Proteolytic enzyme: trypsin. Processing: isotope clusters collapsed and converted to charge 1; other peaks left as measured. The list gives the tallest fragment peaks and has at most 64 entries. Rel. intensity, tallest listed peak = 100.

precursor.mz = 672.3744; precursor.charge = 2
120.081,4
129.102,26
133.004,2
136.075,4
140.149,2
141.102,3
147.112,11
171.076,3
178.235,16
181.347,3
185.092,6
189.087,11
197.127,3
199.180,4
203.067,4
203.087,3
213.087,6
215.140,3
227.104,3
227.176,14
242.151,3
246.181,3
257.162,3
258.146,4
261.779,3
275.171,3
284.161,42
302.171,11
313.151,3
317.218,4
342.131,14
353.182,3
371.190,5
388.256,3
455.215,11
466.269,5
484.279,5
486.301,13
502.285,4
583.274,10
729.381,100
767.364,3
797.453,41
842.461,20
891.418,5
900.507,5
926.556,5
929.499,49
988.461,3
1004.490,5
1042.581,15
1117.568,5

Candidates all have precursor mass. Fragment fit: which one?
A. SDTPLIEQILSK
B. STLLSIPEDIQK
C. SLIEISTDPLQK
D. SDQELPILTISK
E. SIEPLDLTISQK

The peptide is STLLSIPEDIQK (B). In terms of matched b and y ions, the counts are 2 for A, 10 for B, 3 for C, 2 for D and 2 for E.

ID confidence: very strong
Labelled peaks:
129.102: y1-H2O
147.112: y1
171.076: b2-H2O
189.087: b2
197.127: int TL-H2O
199.180: int LL-CO
215.140: int TL
227.104: int PE
227.176: int LL
242.151: int IQ
257.162: y2-H2O
258.146: y2-NH3
275.171: y2
284.161: b3-H2O
302.171: b3
342.131: int PED
388.256: y3
455.215: int IPED
484.279: b5-H2O
502.285: b5
583.274: int PEDIQ
729.381: y6
842.461: y7
929.499: y8
1042.581: y9